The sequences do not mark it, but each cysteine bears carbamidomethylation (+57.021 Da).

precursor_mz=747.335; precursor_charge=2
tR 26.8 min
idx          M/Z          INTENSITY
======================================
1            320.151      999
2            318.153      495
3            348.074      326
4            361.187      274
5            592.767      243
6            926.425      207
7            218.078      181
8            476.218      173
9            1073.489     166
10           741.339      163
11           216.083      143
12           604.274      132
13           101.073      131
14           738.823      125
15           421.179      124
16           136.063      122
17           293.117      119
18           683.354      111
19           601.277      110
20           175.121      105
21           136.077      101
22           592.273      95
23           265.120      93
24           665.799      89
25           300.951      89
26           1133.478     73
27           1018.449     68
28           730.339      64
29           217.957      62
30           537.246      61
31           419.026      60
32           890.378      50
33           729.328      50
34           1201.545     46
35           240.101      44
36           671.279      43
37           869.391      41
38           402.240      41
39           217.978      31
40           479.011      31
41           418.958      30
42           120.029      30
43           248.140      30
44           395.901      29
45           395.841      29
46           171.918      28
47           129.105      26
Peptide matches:
#1 YEQFGQHQN[Deamidated]GER 99%
PTMs: deamidation on N9
Elemental formula: C63H88N20O23
Backbone bonds with an ion: 10 of 11
Protein: ATP-dependent helicase/nuclease subunit A (addA, A0A7Z8G4J8)
Organism: Carnobacterium divergens
Measured neutral mass: 1492.655 Da
What each peak is:
immonium Q: 101.073
immonium Y: 136.077
y(1): 175.121
a(2): 265.120
b(2): 293.117
y(3): 361.187
b(3): 421.179
y(4): 476.218
y(9)²⁺: 537.246
y(10)-H2O²⁺: 592.273
y(10)-NH3²⁺: 592.767
y(10)²⁺: 601.277
y(5): 604.274
y(11)²⁺: 665.799
parent-NH3²⁺: 738.823
y(6): 741.339
y(7): 869.391
b(7): 890.378
y(8): 926.425
b(8): 1018.449
y(9): 1073.489
b(9): 1133.478
y(10): 1201.545

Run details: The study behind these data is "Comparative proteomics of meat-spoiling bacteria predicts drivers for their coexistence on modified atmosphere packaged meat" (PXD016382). Sample details: material: bacterial cells; medium: meat simulation medium; time: exponential growth phase. Digest: trypsin. Recorded with HCD fragmentation (instrument: Q Exactive HF-X).